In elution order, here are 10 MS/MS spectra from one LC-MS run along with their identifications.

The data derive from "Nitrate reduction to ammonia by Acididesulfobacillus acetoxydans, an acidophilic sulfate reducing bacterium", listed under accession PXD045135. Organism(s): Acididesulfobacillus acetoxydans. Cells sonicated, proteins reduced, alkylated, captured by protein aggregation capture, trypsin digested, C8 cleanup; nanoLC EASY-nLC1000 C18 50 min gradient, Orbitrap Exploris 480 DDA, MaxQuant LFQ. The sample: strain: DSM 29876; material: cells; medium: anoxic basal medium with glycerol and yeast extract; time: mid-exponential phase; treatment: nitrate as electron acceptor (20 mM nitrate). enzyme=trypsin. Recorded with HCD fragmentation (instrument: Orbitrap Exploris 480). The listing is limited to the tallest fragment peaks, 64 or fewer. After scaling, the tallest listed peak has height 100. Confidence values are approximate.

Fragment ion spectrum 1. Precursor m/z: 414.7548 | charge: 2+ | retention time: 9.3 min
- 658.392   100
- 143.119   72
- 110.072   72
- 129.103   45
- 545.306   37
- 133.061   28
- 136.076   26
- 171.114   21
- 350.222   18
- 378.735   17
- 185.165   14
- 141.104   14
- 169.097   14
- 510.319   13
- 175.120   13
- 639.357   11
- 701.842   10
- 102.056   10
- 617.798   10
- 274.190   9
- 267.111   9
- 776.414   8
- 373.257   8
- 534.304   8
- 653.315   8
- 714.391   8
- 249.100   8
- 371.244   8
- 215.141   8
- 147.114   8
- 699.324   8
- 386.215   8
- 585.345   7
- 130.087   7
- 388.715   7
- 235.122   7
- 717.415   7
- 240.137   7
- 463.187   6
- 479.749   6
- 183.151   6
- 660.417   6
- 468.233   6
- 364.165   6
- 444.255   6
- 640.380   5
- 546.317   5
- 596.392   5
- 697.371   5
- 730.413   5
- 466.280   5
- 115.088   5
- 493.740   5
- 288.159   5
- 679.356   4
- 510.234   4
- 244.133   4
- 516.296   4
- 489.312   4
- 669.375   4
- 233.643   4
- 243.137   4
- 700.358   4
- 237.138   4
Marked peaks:
m/z 658.392: y(6)
m/z 143.119: a(2)
m/z 545.306: y(5)
m/z 171.114: b(2)
m/z 102.056: y(1)-H2O
m/z 371.244: internal LTR
m/z 444.255: y(4)
m/z 640.380: y(6)-H2O
m/z 288.159: y(3)
Top candidate: AVLTRPAT
Confidence: 95%
Modified residues: none | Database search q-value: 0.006 | Taxon: Acididesulfobacillus acetoxydans | Residues whose order the peaks leave open: A1-V2, P6-T8

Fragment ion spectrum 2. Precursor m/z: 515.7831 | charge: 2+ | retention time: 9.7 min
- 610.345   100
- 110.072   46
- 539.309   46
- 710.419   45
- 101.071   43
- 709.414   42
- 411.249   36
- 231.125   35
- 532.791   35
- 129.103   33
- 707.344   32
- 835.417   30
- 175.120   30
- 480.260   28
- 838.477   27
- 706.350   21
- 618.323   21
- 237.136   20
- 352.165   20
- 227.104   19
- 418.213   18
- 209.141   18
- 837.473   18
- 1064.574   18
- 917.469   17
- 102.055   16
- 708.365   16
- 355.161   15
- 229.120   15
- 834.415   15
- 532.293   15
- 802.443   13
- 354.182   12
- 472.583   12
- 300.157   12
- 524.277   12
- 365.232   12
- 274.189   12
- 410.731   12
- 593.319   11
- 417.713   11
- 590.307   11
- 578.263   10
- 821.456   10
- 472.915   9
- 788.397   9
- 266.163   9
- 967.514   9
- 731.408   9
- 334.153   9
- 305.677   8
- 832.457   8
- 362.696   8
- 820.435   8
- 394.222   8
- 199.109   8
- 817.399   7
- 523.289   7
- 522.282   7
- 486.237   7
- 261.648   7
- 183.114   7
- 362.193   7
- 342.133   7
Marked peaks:
m/z 101.071: Imm-Q
m/z 129.103: y(1)-H2O
m/z 618.323: y(6)
m/z 917.469: y(9)
m/z 229.120: b(2)
m/z 802.443: y(8)
m/z 300.157: b(3)
m/z 731.408: y(7)
Top candidate: IDALGQNTAK
Confidence: 90%
Modified residues: none | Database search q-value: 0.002 | Taxon: Acididesulfobacillus acetoxydans | Residues whose order the peaks leave open: G5-K10
Apparently also in the isolation window: KHVDPEQVAQHVR [z=3] - y(1) 175.120, b(2) 266.163, y(2) 274.189, b(3) 365.232, y(3) 411.249, b(4) 480.260, y(4) 539.309, y(5) 610.345, b(6) 706.350, y(6) 709.414, b(7) 834.415, y(7) 837.473

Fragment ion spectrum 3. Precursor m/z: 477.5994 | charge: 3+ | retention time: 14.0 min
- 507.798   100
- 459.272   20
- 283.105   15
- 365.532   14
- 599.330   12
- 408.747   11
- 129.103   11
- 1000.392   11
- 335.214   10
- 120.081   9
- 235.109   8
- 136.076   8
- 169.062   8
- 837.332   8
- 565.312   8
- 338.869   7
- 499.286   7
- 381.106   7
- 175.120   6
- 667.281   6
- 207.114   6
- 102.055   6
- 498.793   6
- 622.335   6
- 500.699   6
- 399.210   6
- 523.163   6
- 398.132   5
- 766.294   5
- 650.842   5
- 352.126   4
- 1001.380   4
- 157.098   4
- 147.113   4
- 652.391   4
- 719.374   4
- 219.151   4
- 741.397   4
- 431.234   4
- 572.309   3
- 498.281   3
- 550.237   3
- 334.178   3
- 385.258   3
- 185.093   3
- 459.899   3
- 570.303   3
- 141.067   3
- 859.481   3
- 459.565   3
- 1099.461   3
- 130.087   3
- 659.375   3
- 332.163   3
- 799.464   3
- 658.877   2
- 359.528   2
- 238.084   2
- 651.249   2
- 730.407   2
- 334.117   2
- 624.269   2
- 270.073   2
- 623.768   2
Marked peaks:
m/z 599.330: y(5)
m/z 120.081: Imm-F
m/z 175.120: y(1)
m/z 102.055: Imm-E
m/z 399.210: y(3)
m/z 719.374: b(6)
m/z 572.309: b(5)
m/z 498.281: y(4)
m/z 859.481: y(7)
Top candidate: KTNVEFITVHSR
Confidence: 90%
Modified residues: none | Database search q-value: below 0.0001 | Taxon: Acididesulfobacillus acetoxydans | Residues whose order the peaks leave open: K1-E5, H10-S11

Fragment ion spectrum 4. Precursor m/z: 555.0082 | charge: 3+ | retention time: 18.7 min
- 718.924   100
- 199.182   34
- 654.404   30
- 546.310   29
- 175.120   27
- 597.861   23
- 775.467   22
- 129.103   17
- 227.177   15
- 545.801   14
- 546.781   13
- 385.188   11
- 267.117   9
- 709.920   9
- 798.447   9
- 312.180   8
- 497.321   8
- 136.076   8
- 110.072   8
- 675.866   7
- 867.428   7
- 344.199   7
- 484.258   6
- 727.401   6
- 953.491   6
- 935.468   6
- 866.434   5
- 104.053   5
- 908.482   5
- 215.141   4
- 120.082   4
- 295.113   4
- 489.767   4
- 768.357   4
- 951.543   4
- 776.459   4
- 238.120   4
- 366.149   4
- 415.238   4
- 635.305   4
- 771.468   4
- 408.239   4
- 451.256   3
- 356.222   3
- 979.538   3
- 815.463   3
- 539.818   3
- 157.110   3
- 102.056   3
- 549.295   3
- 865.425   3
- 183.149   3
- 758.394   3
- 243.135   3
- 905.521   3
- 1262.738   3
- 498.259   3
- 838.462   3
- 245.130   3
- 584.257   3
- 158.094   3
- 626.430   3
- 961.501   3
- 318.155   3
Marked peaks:
m/z 718.924: y(12)++
m/z 199.182: a(2)
m/z 654.404: y(11)++
m/z 175.120: y(1)
m/z 597.861: y(10)++
m/z 775.467: y(13)++
m/z 227.177: b(2)
m/z 709.920: y(12)-H2O++
m/z 497.321: y(8)++
m/z 215.141: internal LE-CO
m/z 356.222: b(3)
m/z 157.110: y(1)-H2O
m/z 102.056: Imm-E
m/z 243.135: internal LE
m/z 158.094: y(1)-NH3
Top candidate: LLELSNPNRPLLKR
Confidence: 99%
Modified residues: none | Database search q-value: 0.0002 | Taxon: Acididesulfobacillus acetoxydans | Residues whose order the peaks leave open: S5-N6, P7-K13

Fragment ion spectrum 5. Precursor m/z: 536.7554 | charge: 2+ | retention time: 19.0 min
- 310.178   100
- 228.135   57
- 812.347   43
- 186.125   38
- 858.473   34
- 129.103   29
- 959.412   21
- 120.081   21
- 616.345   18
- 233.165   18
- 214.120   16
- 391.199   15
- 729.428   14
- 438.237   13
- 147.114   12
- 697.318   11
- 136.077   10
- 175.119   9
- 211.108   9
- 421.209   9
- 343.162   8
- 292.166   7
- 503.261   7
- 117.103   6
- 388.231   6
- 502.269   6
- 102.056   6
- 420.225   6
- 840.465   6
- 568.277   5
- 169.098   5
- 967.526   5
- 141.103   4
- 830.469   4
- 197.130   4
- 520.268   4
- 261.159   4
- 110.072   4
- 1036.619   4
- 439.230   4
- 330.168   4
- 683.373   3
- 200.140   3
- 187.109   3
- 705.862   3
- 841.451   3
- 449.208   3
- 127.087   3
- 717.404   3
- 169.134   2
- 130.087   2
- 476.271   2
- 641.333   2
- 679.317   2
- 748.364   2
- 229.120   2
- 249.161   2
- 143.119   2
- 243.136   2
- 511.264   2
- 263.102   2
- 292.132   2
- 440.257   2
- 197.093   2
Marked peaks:
m/z 812.347: y(6)
m/z 959.412: y(7)
m/z 120.081: Imm-F
m/z 233.165: a(2)
m/z 697.318: y(5)
m/z 136.077: Imm-Y
m/z 175.119: y(1)
m/z 102.056: Imm-E
m/z 568.277: y(4)
m/z 261.159: b(2)
m/z 439.230: y(3)
Top candidate: LFDEEYTR
Confidence: 99%
Modified residues: none | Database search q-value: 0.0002 | Taxon: Acididesulfobacillus acetoxydans | Residues whose order the peaks leave open: Y6-T7
Apparently also in the isolation window: NVEIIDNVR [z=2] - b(2) 214.120, b(3) 343.162, y(3) 388.231, y(4) 503.261, y(5) 616.345, y(6) 729.428, y(7) 858.473

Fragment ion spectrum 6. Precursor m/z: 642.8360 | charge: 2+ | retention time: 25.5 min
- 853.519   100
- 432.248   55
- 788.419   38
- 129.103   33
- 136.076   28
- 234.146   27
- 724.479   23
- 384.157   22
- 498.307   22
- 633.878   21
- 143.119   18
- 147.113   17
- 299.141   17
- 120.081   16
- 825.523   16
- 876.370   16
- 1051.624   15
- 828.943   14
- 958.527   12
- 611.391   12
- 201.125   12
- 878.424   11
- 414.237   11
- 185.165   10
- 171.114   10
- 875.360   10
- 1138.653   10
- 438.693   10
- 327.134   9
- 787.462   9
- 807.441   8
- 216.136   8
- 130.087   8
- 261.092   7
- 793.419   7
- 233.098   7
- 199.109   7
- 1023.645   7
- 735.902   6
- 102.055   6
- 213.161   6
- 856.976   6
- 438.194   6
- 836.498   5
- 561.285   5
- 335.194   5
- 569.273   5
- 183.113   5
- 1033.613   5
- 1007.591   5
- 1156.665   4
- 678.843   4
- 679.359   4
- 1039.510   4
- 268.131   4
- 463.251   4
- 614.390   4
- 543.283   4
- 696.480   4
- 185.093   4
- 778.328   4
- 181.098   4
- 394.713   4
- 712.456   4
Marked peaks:
m/z 788.419: y(7)
m/z 129.103: y(1)-H2O
m/z 136.076: Imm-Y
m/z 384.157: b(3)
m/z 147.113: y(1)
m/z 299.141: a(2)
m/z 958.527: y(9)
m/z 327.134: b(2)
m/z 130.087: y(1)-NH3
m/z 463.251: y(4)
m/z 394.713: y(7)++
Top candidate: YYGLPLDTNTK
Confidence: 90%
Modified residues: none | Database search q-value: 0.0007 | Taxon: Acididesulfobacillus acetoxydans | Residues whose order the peaks leave open: P5-D7, T8-T10
Apparently also in the isolation window: RLIDILEPTSK [z=2] - y(2) 234.146, y(3) 335.194, y(4) 432.248, b(4) 498.307, b(5) 611.391, b(6) 724.479, y(7) 787.462, b(7) 853.519, b(9) 1051.624, b(10) 1138.653

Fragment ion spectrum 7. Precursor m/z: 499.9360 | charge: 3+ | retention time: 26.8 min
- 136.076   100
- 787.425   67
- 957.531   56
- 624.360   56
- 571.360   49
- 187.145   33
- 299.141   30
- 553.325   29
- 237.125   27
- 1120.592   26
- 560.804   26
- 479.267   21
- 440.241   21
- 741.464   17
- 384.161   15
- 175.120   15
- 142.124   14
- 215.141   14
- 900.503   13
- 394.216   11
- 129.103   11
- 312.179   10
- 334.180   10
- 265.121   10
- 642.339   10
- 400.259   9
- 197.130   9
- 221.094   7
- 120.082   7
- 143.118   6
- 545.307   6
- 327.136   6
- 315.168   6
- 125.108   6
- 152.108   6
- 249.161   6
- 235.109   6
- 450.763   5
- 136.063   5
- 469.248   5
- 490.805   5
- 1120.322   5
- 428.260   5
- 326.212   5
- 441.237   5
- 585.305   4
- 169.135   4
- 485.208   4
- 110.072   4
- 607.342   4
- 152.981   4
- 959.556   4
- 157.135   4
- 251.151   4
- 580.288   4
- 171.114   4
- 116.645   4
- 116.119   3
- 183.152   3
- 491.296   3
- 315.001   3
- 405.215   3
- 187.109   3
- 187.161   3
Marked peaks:
m/z 136.076: Imm-Y
m/z 787.425: y(6)
m/z 957.531: y(8)
m/z 624.360: y(5)
m/z 187.145: a(2)
m/z 299.141: internal YY-CO
m/z 553.325: y(4)
m/z 237.125: internal TY-CO
m/z 1120.592: y(9)
m/z 560.804: y(9)++
m/z 479.267: y(8)++
m/z 440.241: y(3)
m/z 175.120: y(1)
m/z 215.141: b(2)
m/z 900.503: y(7)
m/z 394.216: y(6)++
m/z 312.179: y(2)
m/z 334.180: internal YGL
m/z 265.121: internal TY
m/z 642.339: y(10)++
m/z 197.130: b(2)-H2O
m/z 221.094: internal YG
m/z 143.118: internal GL-CO
m/z 327.136: internal YY
m/z 235.109: internal YA
m/z 450.763: y(7)++
m/z 485.208: internal TYYG
m/z 110.072: Imm-H
m/z 607.342: y(5)-NH3
m/z 580.288: b(5)-H2O
m/z 171.114: internal GL
m/z 405.215: internal GLYA
Top candidate: LTYYGLYALQHR
Confidence: 99%
Modified residues: none | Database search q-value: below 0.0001 | Taxon: Acididesulfobacillus acetoxydans | Residues whose order the peaks leave open: L1-T2

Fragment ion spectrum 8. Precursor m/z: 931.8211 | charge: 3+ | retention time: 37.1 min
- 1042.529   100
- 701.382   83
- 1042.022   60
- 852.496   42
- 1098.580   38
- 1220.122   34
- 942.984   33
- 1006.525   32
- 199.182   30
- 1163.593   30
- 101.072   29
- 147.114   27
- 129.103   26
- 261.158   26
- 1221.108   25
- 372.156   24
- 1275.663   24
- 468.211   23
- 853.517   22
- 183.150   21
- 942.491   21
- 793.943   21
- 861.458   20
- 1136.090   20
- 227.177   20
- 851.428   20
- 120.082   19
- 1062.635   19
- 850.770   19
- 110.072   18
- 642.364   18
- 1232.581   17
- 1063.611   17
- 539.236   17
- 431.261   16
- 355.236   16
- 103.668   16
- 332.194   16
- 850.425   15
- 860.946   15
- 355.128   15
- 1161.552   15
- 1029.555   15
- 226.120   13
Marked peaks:
m/z 1042.529: y(18)++ iso1
m/z 1042.022: y(18)++
m/z 1098.580: y(19)++
m/z 1220.122: y(21)++
m/z 1006.525: y(17)++
m/z 199.182: a(2)
m/z 101.072: Imm-Q
m/z 147.114: y(1)
m/z 129.103: y(1)-H2O
m/z 261.158: y(2)
m/z 372.156: internal QNE
m/z 942.491: y(16)++
m/z 227.177: b(2)
m/z 120.082: Imm-F
m/z 431.261: y(4)
m/z 355.236: b(3)
m/z 332.194: y(3)
m/z 860.946: y(15)++
Top candidate: LIQNELAQYNSFLAERPMMIVANK
Confidence: 90%
Modified residues: none | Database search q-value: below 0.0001 | Taxon: Acididesulfobacillus acetoxydans | Residues whose order the peaks leave open: N4-E5, N10-I20

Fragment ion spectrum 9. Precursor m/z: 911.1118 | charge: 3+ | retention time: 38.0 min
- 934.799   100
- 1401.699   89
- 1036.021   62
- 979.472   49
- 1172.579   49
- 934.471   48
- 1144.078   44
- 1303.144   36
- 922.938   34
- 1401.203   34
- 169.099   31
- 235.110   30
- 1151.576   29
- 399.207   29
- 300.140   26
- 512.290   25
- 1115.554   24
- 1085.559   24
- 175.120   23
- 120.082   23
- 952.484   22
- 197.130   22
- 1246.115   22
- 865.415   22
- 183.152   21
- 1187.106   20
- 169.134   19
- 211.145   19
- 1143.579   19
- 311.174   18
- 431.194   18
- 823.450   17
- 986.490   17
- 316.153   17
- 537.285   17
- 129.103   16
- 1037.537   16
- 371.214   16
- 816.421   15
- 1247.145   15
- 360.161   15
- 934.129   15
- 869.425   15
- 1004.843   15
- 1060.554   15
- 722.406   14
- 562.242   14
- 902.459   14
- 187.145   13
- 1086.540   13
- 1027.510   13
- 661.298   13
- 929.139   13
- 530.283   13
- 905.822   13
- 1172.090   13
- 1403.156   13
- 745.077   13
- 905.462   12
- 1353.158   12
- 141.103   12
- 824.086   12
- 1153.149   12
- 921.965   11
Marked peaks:
m/z 1036.021: y(18)++
m/z 979.472: y(17)++
m/z 934.471: y(8)-H2O
m/z 922.938: y(16)++
m/z 235.110: a(2)
m/z 399.207: internal PAMV
m/z 300.140: internal PAM
m/z 1115.554: y(9)
m/z 1085.559: y(19)++
m/z 175.120: y(1)
m/z 120.082: Imm-F
m/z 952.484: y(8)
m/z 865.415: y(15)++
m/z 431.194: b(4)
m/z 823.450: y(7)
m/z 316.153: internal IDS
m/z 537.285: y(4)
m/z 360.161: b(3)
m/z 722.406: y(6)
m/z 562.242: b(5)
m/z 1027.510: y(18)-NH3++
m/z 661.298: b(6)
Top candidate: DFPAMVIIDSEGNNLYETGKAQYR
Confidence: 99%
Modified residues: none | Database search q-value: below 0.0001 | Taxon: Acididesulfobacillus acetoxydans | Residues whose order the peaks leave open: D1-P3, S10-L15, G19-K20, A21-Y23

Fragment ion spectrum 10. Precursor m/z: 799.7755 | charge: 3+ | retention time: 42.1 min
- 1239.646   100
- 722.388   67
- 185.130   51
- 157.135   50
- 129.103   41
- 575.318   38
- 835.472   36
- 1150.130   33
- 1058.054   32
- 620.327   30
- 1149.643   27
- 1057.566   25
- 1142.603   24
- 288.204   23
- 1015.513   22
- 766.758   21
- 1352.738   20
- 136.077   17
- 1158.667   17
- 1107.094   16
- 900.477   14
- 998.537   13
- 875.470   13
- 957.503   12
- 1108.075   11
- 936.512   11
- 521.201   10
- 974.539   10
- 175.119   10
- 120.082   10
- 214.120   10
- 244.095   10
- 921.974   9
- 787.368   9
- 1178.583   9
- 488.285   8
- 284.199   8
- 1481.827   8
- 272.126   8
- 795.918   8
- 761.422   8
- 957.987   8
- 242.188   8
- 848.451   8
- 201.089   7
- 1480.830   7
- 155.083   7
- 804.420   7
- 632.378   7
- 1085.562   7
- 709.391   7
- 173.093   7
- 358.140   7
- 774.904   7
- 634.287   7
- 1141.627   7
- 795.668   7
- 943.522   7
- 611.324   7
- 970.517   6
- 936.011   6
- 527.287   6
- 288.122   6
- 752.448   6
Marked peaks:
m/z 1239.646: y(11)
m/z 722.388: y(6)
m/z 185.130: b(2)
m/z 157.135: a(2)
m/z 575.318: y(5)
m/z 835.472: y(7)
m/z 620.327: y(11)++
m/z 1057.566: y(18)++
m/z 1142.603: y(10)
m/z 1352.738: y(12)
m/z 136.077: Imm-Y
m/z 1158.667: b(10)
m/z 1107.094: y(19)++
m/z 998.537: y(8)
m/z 936.512: y(16)++ iso1
m/z 521.201: internal NENY
m/z 175.119: y(1)
m/z 120.082: Imm-F
m/z 214.120: internal VN
m/z 244.095: internal NE
m/z 787.368: b(7)-NH3
m/z 488.285: y(4)
m/z 284.199: b(3)
m/z 1481.827: y(13) iso1
m/z 242.188: internal LK
m/z 1480.830: y(13)
m/z 155.083: internal PG
m/z 1085.562: y(9)
m/z 358.140: internal NEN
m/z 1141.627: b(10)-NH3
m/z 611.324: y(11)-H2O++
m/z 936.011: y(16)++
m/z 527.287: b(5)
Top candidate: ALVNENYLKLPGSYLFSEIAR
Confidence: 99%
Modified residues: none | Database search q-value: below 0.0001 | Taxon: Acididesulfobacillus acetoxydans | Residues whose order the peaks leave open: A1-L2, N4-E5, N6-L8, E18-A20